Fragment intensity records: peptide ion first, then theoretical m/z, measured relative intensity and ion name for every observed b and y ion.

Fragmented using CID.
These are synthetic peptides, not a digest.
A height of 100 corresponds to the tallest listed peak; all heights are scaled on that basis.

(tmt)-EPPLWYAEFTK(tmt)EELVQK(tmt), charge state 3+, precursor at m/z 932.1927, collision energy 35
358.747   2.00 y4^2+
359.213   23.00 b1
376.276   15.00 y1
456.266   3.00 b2
487.790   4.00 y6^2+
504.334   12.00 y2
603.403   14.00 y3
666.402   9.00 b4
716.487   21.00 y4
790.477   18.99 y9^2+
845.529   14.00 y5
852.482   13.00 b5
854.998   13.00 y10^2+
890.516   12.00 y11^2+
911.003   68.02 b11^2+
972.048   15.00 y12^2+
974.572   14.00 y6
975.524   17.00 b12^2+
1015.545   3.00 b6
1040.046   31.01 b13^2+
1065.088   17.00 y13^2+
1086.582   6.00 b7
1096.588   18.01 b14^2+
1121.630   7.00 y14^2+
1146.122   26.00 b15^2+
1170.156   13.00 y15^2+
1210.151   23.00 b16^2+
1215.625   7.00 b8
1218.683   100.00 y16^2+
1331.830   5.00 y7
1362.693   2.00 b9
1432.878   3.00 y8
1463.741   2.00 b10
1579.946   3.00 y9
1708.989   9.00 y10
1943.089   1.00 y12

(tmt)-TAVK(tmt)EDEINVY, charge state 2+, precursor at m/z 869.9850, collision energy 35
402.255   2.00 b2
494.316   3.00 b5^2+
501.323   2.00 b3
551.829   31.01 b6^2+
616.350   18.99 b7^2+
637.319   1.00 y5
672.892   18.01 b8^2+
729.914   79.00 b9^2+
779.448   100.00 b10^2+
858.581   1.00 b4
987.624   1.00 b5
1102.651   4.00 b6
1231.693   2.00 b7
1238.647   2.00 y8
1344.777   2.00 b8
1408.752   1.00 y10

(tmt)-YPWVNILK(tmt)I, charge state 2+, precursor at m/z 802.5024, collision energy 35
393.234   45.00 b1
489.360   13.00 y2
490.286   4.00 b2
557.863   2.00 y7^2+
602.444   18.99 y3
606.389   5.00 y8^2+
676.366   6.00 b3
715.528   7.00 y4
736.955   56.01 b8^2+
775.434   12.00 b4
829.571   18.99 y5
889.477   5.00 b5
928.639   10.00 y6
1002.561   8.00 b6
1114.719   5.00 y7
1115.645   9.00 b7
1211.771   100.00 y8

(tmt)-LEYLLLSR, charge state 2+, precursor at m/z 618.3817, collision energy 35
175.119   4.00 y1
262.151   4.00 y2
343.254   24.00 b1
375.235   8.00 y3
472.297   50.98 b2
488.319   12.00 y4
601.403   12.00 y5
635.360   22.00 b3
748.444   68.02 b4
764.466   62.99 y6
861.528   100.00 b5
893.509   62.01 y7
974.612   54.00 b6
1061.644   34.01 b7

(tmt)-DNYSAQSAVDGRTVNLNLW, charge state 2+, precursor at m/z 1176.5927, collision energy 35
345.197   4.00 b1
459.240   4.00 b2
594.312   6.00 y10^2+
622.303   7.00 b3
709.335   8.00 b4
747.363   3.00 b12^2+
780.373   9.00 b5
797.887   4.00 b13^2+
847.421   3.00 b14^2+
904.442   9.00 b15^2+
908.431   15.00 b6
947.476   4.00 y17^2+
960.984   8.00 b16^2+
995.463   11.00 b7
1004.498   3.00 y18^2+
1015.568   1.00 y8
1018.006   35.01 b17^2+
1066.500   18.01 b8
1072.590   100.00 y9
1074.548   20.00 b18^2+
1165.569   3.00 b9
1187.617   7.00 y10
1280.596   77.00 b10
1286.685   5.00 y11
1357.722   5.00 y12
1444.754   10.00 y13
1493.718   2.00 b12
1572.813   3.00 y14
1643.850   5.00 y15
1693.834   2.00 b14
1730.882   5.00 y16
1893.945   2.00 y17

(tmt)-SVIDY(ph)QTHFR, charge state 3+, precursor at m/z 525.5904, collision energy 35
175.119   14.00 y1
230.127   25.00 y3^2+
280.651   12.00 y4^2+
317.202   7.00 b1
322.187   45.00 y2
344.680   4.00 y5^2+
416.271   40.99 b2
459.246   48.00 y3
466.195   71.00 y6^2+
529.355   13.00 b3
560.294   56.01 y4
580.250   10.00 y8^2+
627.292   24.00 b8^2+
629.784   2.00 y9^2+
644.382   100.00 b4
688.353   20.00 y5
700.826   34.01 b9^2+
887.411   12.00 b5
931.382   5.00 y6
1015.470   7.00 b6
1046.409   2.00 y7
1116.518   5.00 b7

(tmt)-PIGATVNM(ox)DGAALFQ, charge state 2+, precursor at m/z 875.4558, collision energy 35
294.145   53.85 y2
407.229   19.23 y3
440.307   7.69 b2
478.266   23.08 y4
497.328   7.69 b3
549.303   3.85 y5
568.366   30.77 b4
606.325   7.69 y6
669.413   19.23 b5
721.352   15.39 y7
768.482   96.15 b6
868.387   3.85 y8
882.525   7.69 b7
982.430   57.70 y9
1029.560   15.39 b8
1081.498   7.69 y10
1144.587   11.54 b9
1182.546   11.54 y11
1201.608   7.69 b10
1272.646   38.45 b11
1343.683   65.40 b12
1456.767   100.00 b13
1603.835   11.54 b14

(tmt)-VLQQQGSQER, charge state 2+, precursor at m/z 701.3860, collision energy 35
304.162   3.00 y2
329.239   54.98 b1
432.220   4.00 y3
442.323   50.00 b2
519.252   6.00 y4
537.270   2.00 y9^2+
570.381   50.00 b3
576.274   24.00 y5
826.498   33.01 b5
832.391   29.00 y7
883.520   15.00 b6
960.449   38.99 y8
970.552   17.00 b7
1073.533   100.00 y9
1098.610   13.00 b8
1227.653   37.99 b9

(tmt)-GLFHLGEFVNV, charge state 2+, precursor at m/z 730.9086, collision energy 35
232.129   1.00 y2
399.247   3.00 b5^2+
400.276   1.00 b2
427.758   4.00 b6^2+
478.266   3.00 y4
492.279   28.00 b7^2+
547.344   5.00 b3
565.813   73.00 b8^2+
615.348   66.02 b9^2+
664.330   2.00 y6
672.369   100.00 b10^2+
684.403   13.00 b4
777.414   3.00 y7
797.487   11.00 b5
854.509   3.00 b6
914.473   2.00 y8
983.551   9.00 b7
1130.620   4.00 b8
1229.688   4.00 b9

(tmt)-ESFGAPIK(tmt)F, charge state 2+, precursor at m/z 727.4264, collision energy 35
359.213   30.00 b1
367.244   2.00 y4^2+
446.245   18.01 b2
523.344   37.01 y2
548.324   2.00 y8^2+
593.313   39.99 b3
636.428   11.00 y3
644.887   100.00 b8^2+
650.335   52.98 b4
721.372   18.99 b5
733.481   60.99 y4
804.518   14.00 y5
818.425   5.00 b6
861.540   46.00 y6
931.509   22.00 b7
1008.608   25.00 y7
1095.640   43.99 y8